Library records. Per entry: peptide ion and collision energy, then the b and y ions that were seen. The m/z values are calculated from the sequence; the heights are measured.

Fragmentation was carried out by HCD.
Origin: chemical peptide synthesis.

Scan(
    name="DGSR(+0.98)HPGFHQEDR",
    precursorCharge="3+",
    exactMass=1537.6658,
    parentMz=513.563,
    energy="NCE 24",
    productMz=np.array([173.056, 175.119, 260.088, 274.127, 290.146, 342.657, 416.191, 417.173, 419.188, 444.702, 493.228, 496.720, 547.247, 554.232, 560.750, 561.757, 625.271, 640.300, 682.784, 683.816, 684.306, 712.327, 855.374, 888.396, 985.449]),
    rel_int=np.array([50, 60, 100, 10, 40, 70, 10, 20, 40, 30, 999, 70, 130, 70, 20, 909, 30, 70, 40, 70, 70, 10, 20, 40, 30]),
    ann=["b2", "y1", "b3", "y4(2+)", "y2", "y5(2+)", "y6(2+)", "b4", "y3", "y7(2+)", "y8(2+)", "b9(2+)", "y4", "b5", "b10(2+)", "y9(2+)", "b11(2+)", "y10(2+)", "b12(2+)", "y11(2+)", "y5", "y12(2+)", "b8", "y7", "y8"]
)

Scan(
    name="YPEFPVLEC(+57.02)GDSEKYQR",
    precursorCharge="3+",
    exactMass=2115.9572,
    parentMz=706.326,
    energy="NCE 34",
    productMz=np.array([175.119, 261.123, 303.178, 390.166, 405.709, 466.241, 537.234, 571.748, 594.336, 636.270, 692.812, 723.378, 733.356, 742.346, 790.872, 810.410, 846.440, 864.406, 925.437, 977.454, 982.459, 1142.490, 1271.532, 1384.616]),
    rel_int=np.array([350, 410, 110, 320, 90, 300, 90, 260, 330, 100, 500, 100, 120, 170, 999, 519, 50, 280, 130, 50, 490, 599, 529, 380]),
    ann=["y1", "b2", "y2", "b3", "y6(2+)", "y3", "b4", "y9(2+)", "y4", "y10(2+)", "y11(2+)", "y5", "b6", "y12(2+)", "y13(2+)", "y6", "b7", "y14(2+)", "y7", "y16(2+)", "y8", "y9", "y10", "y11"]
)

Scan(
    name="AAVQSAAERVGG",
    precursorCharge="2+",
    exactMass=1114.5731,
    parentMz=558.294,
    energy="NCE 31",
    productMz=np.array([133.061, 143.081, 232.129, 242.150, 370.208, 388.230, 437.723, 442.733, 457.241, 487.257, 492.267, 517.273, 520.778, 528.278, 588.310, 659.347, 728.357, 746.379, 874.438, 884.458, 973.506, 983.527]),
    rel_int=np.array([80, 130, 30, 240, 100, 110, 120, 80, 70, 100, 20, 170, 20, 40, 390, 390, 50, 999, 460, 40, 70, 20]),
    ann=["y2", "b2", "y3", "b3", "b4", "y4", "y9(2+)", "b9(2+)", "b5", "y10(2+)", "b10(2+)", "y5", "b11(2+)", "b6", "y6", "y7", "b8", "y8", "y9", "b9", "y10", "b10"]
)

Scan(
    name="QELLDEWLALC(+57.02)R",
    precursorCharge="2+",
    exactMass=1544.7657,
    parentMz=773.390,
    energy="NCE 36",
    productMz=np.array([175.119, 258.108, 335.150, 371.193, 448.234, 519.271, 599.304, 632.355, 728.346, 818.434, 947.477, 1062.504, 1175.588, 1288.672, 1417.714]),
    rel_int=np.array([220, 470, 210, 310, 230, 579, 10, 519, 50, 659, 739, 999, 539, 390, 40]),
    ann=["y1", "b2", "y2", "b3", "y3", "y4", "b5", "y5", "b6", "y6", "y7", "y8", "y9", "y10", "y11"]
)

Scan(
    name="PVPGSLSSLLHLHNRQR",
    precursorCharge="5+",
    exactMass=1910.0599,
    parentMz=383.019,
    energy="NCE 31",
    productMz=np.array([175.119, 197.128, 287.164, 294.181, 303.178, 320.846, 351.203, 355.694, 358.541, 396.235, 412.236, 425.246, 438.235, 454.257, 480.765, 537.307, 551.319, 573.322, 593.849, 637.365, 680.881, 710.380, 823.465]),
    rel_int=np.array([180, 240, 40, 30, 50, 290, 120, 190, 130, 100, 450, 160, 250, 120, 999, 939, 10, 40, 420, 230, 100, 60, 20]),
    ann=["y1", "b2", "y4(2+)", "b3", "y2", "y7(3+)", "b4", "y5(2+)", "y8(3+)", "y9(3+)", "y6(2+)", "y10(3+)", "b5", "y11(3+)", "y7(2+)", "y8(2+)", "b6", "y4", "y9(2+)", "y10(2+)", "y11(2+)", "y5", "y6"]
)

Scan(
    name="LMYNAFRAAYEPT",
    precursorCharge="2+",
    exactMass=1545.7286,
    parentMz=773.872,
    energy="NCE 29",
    productMz=np.array([120.066, 217.118, 245.132, 346.161, 408.195, 477.738, 484.245, 593.275, 807.400, 896.445, 954.468, 967.482, 1025.505, 1038.519, 1139.548, 1201.582, 1302.611, 1330.625]),
    rel_int=np.array([110, 999, 120, 20, 20, 10, 30, 10, 30, 30, 100, 20, 30, 80, 70, 110, 210, 430]),
    ann=["y1", "y2", "b2", "y3", "b3", "y8(2+)", "b8(2+)", "b5", "y7", "b7", "y8", "b8", "y9", "b9", "y10", "b10", "y11", "b11"]
)

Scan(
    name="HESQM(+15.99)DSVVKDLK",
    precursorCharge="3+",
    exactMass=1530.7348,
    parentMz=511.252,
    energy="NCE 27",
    productMz=np.array([147.113, 260.197, 267.109, 315.121, 372.634, 375.224, 394.747, 416.151, 482.199, 503.319, 602.387, 629.235, 633.324, 636.780, 693.322, 697.845, 701.456, 744.262, 788.488, 831.294, 903.515, 930.362, 1029.431]),
    rel_int=np.array([135, 711, 96, 77, 38, 38, 58, 77, 96, 38, 173, 19, 96, 999, 38, 58, 77, 77, 38, 58, 38, 58, 58]),
    ann=["y1", "y2", "b2", "b5(2+)", "b6(2+)", "y3", "y7(2+)", "b7(2+)", "b4", "y4", "y5", "b5", "y11(2+)", "b11(2+)", "b12(2+)", "y12(2+)", "y6", "b6", "y7", "b7", "y8", "b8", "b9"]
)

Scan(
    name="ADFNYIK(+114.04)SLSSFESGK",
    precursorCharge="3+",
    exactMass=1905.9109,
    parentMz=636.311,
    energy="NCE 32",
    productMz=np.array([147.113, 187.071, 204.134, 291.166, 334.140, 420.209, 448.183, 567.277, 592.301, 611.246, 648.843, 654.309, 724.330, 741.341, 854.425, 941.457, 1053.500, 1183.595]),
    rel_int=np.array([90, 180, 60, 350, 40, 120, 120, 150, 210, 210, 110, 340, 80, 999, 250, 639, 50, 240]),
    ann=["y1", "b2", "y2", "y3", "b3", "y4", "b4", "y5", "y10(2+)", "b5", "y11(2+)", "y6", "b6", "y7", "y8", "y9", "b8", "y10"]
)

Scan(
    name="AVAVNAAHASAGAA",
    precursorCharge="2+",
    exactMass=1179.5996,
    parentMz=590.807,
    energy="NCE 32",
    productMz=np.array([161.092, 171.113, 218.114, 242.150, 289.151, 328.162, 341.218, 376.183, 446.735, 455.261, 510.765, 526.298, 546.283, 584.279, 597.336, 655.316, 726.353, 734.394, 805.432, 840.396, 892.464, 939.464, 963.501, 1010.501, 1020.522, 1091.559]),
    rel_int=np.array([210, 999, 80, 839, 30, 20, 80, 20, 30, 20, 20, 50, 10, 190, 20, 130, 110, 60, 90, 430, 90, 190, 50, 360, 210, 30]),
    ann=["y2", "b2", "y3", "b3", "y4", "y8(2+)", "b4", "y5", "b10(2+)", "b5", "b12(2+)", "b6", "b13(2+)", "y7", "b7", "y8", "y9", "b8", "b9", "y10", "b10", "y11", "b11", "y12", "b12", "b13"]
)